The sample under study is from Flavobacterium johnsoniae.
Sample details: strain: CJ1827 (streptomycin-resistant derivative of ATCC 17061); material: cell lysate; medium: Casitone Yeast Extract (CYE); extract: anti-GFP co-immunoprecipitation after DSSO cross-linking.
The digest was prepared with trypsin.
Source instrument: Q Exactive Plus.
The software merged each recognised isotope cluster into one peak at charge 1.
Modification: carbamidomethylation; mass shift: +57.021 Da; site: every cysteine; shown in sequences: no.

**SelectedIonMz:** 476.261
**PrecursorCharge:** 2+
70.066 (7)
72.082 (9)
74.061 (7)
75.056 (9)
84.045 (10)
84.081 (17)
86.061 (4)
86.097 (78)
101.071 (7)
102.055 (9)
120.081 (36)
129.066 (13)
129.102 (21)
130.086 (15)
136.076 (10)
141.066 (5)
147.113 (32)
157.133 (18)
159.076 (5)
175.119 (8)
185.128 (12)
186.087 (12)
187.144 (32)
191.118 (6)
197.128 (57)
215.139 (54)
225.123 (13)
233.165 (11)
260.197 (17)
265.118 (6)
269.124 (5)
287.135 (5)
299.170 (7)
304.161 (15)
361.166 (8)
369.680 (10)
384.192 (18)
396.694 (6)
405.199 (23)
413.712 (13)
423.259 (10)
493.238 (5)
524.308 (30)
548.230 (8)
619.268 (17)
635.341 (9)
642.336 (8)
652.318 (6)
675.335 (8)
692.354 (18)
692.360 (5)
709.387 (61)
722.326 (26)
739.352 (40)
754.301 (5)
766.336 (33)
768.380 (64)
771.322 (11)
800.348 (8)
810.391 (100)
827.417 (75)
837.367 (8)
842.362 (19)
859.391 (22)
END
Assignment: EIGQTYLK [high, 99%]
Mods: none
Elemental formula: C43H70N10O14
Intensity explained: 34%
Cleavages seen: 5 of 7
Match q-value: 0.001
Protein: Thioredoxin-related protein (SAMN05444388_11575, A0A1M5V0N9)
Taxon: Flavobacterium johnsoniae
Residues whose order the peaks leave open: E1-I2, G3-Q4
Fragment matches: 147.113 is y1 | 260.197 is y2 | 423.259 is y3 | 524.308 is y4 | 709.387 is y6 | 129.102 is y1-H2O | 130.086 is y1-NH3 | 635.341 is y5-NH3 | 692.360 is y6-NH3 | 225.123 is b2-H2O | 102.055 is a1 | 215.139 is a2 | 269.124 is internal-GQT-H2O | 287.135 is internal-GQT | 299.170 is internal-IGQ | 74.061 is immonium T | 84.045 is immonium E-H2O | 84.081 is immonium K-NH3 | 86.097 is immonium L/I | 101.071 is immonium Q | 136.076 is immonium Y